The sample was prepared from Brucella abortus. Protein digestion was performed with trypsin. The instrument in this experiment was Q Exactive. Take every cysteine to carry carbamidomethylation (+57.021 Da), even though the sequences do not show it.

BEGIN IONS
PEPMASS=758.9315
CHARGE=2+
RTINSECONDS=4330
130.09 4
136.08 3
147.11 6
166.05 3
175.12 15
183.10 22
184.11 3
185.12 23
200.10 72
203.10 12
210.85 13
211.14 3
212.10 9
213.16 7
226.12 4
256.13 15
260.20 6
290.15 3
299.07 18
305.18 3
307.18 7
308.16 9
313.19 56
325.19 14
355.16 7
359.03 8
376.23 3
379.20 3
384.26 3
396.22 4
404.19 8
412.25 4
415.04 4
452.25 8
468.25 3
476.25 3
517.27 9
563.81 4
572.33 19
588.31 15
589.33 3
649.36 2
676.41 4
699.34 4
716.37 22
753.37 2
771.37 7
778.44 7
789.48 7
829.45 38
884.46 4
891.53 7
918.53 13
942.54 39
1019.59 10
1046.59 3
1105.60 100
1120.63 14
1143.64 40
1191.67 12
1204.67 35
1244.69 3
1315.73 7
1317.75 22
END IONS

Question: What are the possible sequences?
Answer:
1) AQLVYLLQALNDR, 99%

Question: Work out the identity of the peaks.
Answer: y1 +R at 175.12; y2 +D at 290.15; y3 +N at 404.19; y4 +L at 517.27; y5 +A at 588.31; y6 +Q at 716.37; y7 +L at 829.45; y8 +L at 942.54; y9 +Y at 1105.60; y10 +V at 1204.67; y11 +L at 1317.75; b2 +AQ at 200.10; b3 +L at 313.19; b4 +V at 412.25; y6-NH3 at 699.34; a4 at 384.26; LV internal at 213.16; LVY internal at 376.23; Y immonium at 136.08
Apparently also in the isolation window: NPLATGAIAAAIFGTK (2+, m/z 758.43): b2 at 212.10; y3 at 305.18; b3 at 325.19; b4 at 396.22; y4 at 452.25; y8 at 778.44; y9 at 891.53; y11 at 1019.59; y13 at 1191.67